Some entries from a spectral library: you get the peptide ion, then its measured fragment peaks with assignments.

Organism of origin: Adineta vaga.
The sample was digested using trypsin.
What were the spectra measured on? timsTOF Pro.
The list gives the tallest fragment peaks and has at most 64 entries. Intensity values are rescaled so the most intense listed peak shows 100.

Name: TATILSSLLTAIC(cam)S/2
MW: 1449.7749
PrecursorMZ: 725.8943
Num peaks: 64
248.082 15
249.056 13
266.081 55 y2
268.165 17
271.147 14
369.212 30 b4-H2O
387.225 29 b4
400.265 13
401.250 17
411.262 20
438.235 12
468.292 21
482.295 27 b5-H2O
486.331 21
492.297 19
500.309 28 b5
501.799 18
518.808 26
525.266 16
527.812 21
528.311 23
533.310 13
537.308 24
551.251 38 y5
551.312 18
569.328 36 b6-H2O
573.322 16
587.339 36 b6
588.350 18
597.361 34
620.344 17
638.352 18
656.361 50 b7-H2O
665.347 14
668.398 31
674.372 21 b7
686.412 24
741.418 13
751.436 57
760.430 15
769.449 100 b8-H2O
781.480 15
787.441 27
787.464 15 b8
788.461 49
826.445 16
829.451 15
872.515 16
872.560 15
882.529 18 b9-H2O
884.529 14
900.546 32 b9
901.541 47
923.523 21
952.476 13
965.565 16
983.572 42 b10-H2O
1001.595 17 b10
1036.595 13
1037.605 14
1054.613 29 b11-H2O
1055.619 30 b11-H2O 13C
1072.608 14 b11
1167.700 26 b12-H2O
Conf.: high, 99%

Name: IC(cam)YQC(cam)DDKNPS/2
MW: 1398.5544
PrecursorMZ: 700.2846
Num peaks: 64
203.106 23 y2
257.108 28
346.178 44
403.152 22
412.646 26
414.220 23
437.184 24 b3
452.159 38
457.215 27
501.226 22
516.173 25
519.190 63
540.731 34
584.216 28
589.691 39
607.792 51
611.234 25
613.315 24
626.230 23
627.232 23
628.978 35
631.739 27
633.231 41
635.226 25 y10-NH3²⁺
635.246 24
642.289 27
644.245 35
646.765 36
652.302 25
659.732 34
663.753 26
674.735 25
675.286 31 y6
675.306 43
679.778 36
682.255 24
683.241 24
683.826 29
686.223 25
686.248 53
688.224 24
691.742 59
692.274 43
725.293 27
743.259 23
799.711 24
824.420 26
835.328 41 y7
841.305 34
853.353 26
875.934 28
906.342 23
925.356 43
946.372 48 y8-NH3
963.377 35 y8
964.382 100
999.315 26
1083.431 24 b8
1084.438 47
1091.405 29
1126.448 55 y9
1179.467 24 b9-H2O
1198.464 65
1199.483 46
Conf.: high, 99%

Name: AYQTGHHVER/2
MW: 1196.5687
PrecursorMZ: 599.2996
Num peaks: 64
201.123 19
223.108 14
240.131 18
251.140 16
252.102 21
258.144 15
280.142 15
292.128 17 YQ internal
330.145 17
337.257 16
379.168 23
403.225 49 y3
418.722 16
436.257 17
440.209 21
473.240 47 y8-H2O²⁺
473.730 72 y8-NH3²⁺
482.240 38 y8²⁺
482.256 21
486.247 20
508.254 15
523.263 20 y4-NH3
535.245 18
540.287 86 y4
546.261 21
563.771 55 y9²⁺
578.332 25
580.810 33
590.287 23 p-H2O²⁺
590.789 75
591.809 15
601.321 17
658.294 23 b6
664.349 91
677.353 31 y5
696.325 17
699.333 20
733.361 18
734.372 100 y6
757.467 14
758.470 17
763.346 51
764.363 28
765.337 30
775.382 16
780.390 16
789.362 17
796.390 15
799.450 17
801.374 16
824.385 36
835.418 93 y7
837.424 26
845.497 25
866.423 17
895.446 41
896.465 16
923.451 40
946.438 14 y8-NH3
946.543 17
947.454 27
963.475 67 y8
990.468 20
1023.462 17 b9
Conf.: fairly high, 90%

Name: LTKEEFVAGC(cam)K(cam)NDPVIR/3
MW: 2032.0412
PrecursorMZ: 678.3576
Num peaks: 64
235.108 17
263.102 7
343.231 3 b3
376.186 16 EFV internal
406.162 6 EEF internal
454.258 3
472.277 10 b4
484.325 48 y4
529.780 6 y8²⁺
531.280 4
535.779 3
540.255 3
558.286 12 y9²⁺
591.627 6
592.294 4
593.803 16 y10²⁺
599.352 9 y5
601.322 8 b5
601.636 4
602.309 6
602.806 7
606.980 40 y15³⁺
607.649 22
632.242 4
633.322 4
635.322 6
640.658 22 y16³⁺
641.328 17
643.339 10 y11²⁺
643.999 3
644.322 8
663.684 6
668.302 10
672.354 17 p-H2O³⁺
683.840 31
702.389 3
703.290 3
713.394 22 y6
716.875 10 y12²⁺
739.354 4
745.383 4
746.397 3
748.362 49
748.388 10 b6
775.371 11 b13²⁺
781.395 13 y13²⁺
791.367 4
821.382 10
829.891 100
830.762 4
836.913 6 y14-H2O²⁺
845.915 24 y14²⁺
847.453 16 b7
873.436 5 b15²⁺
878.429 5
886.436 31
891.431 3
909.474 3
909.963 20 y15²⁺
918.494 6 b8
960.485 7 y16²⁺
1058.549 4 y8
1115.564 7 y9
1186.595 12 y10
Conf.: fairly high, 90%